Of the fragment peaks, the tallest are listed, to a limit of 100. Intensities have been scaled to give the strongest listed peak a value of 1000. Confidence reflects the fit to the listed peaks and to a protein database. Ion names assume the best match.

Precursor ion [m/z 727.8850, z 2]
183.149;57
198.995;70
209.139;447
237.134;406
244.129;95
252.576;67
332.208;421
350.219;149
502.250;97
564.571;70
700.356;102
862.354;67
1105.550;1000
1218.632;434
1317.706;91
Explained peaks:
1105.550  y9
1218.632  y10
1317.706  y11
237.134  b2
350.219  b3
332.208  b3-H2O
209.139  a2
Best candidate: HVIPYEVLEAER
How sure: probable
Modifications: none | Mass error: -0.7 ppm | Measured neutral mass: 1453.755 Da

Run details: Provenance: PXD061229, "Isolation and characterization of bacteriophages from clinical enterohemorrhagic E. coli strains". Digestion of the proteins employed trypsin. MS2 spectra: HCD, acquired on Orbitrap Fusion Lumos.